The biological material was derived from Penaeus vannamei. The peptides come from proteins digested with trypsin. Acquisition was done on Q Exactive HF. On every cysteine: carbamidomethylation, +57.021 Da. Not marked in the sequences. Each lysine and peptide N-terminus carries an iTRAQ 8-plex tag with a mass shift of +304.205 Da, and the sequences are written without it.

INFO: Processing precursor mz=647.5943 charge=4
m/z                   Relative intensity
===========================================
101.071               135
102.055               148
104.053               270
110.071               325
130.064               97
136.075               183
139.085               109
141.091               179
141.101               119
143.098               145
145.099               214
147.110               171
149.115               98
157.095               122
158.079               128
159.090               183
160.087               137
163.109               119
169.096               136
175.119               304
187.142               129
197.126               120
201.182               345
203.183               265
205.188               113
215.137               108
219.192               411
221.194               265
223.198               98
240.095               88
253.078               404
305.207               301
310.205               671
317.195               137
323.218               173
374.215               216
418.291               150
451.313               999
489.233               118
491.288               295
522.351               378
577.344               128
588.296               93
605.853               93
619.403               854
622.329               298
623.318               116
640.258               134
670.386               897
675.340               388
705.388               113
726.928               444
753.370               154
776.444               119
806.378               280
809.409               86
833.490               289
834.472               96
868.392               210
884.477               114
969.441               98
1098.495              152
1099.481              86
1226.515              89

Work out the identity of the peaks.
451.313 → y(1) +K
522.351 → y(2) +A
619.403 → y(3) +P
310.205 → y(3)^2
491.288 → b(1) +W
622.329 → b(2) +M
753.370 → b(3) +M
868.392 → b(4) +D
969.441 → b(5) +T
101.071 → imm Q
102.055 → imm E
104.053 → imm M
159.090 → imm W

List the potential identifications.
WMMDTEQQLTISSLPAK [confident]

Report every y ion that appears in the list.
y1, y2 and y3.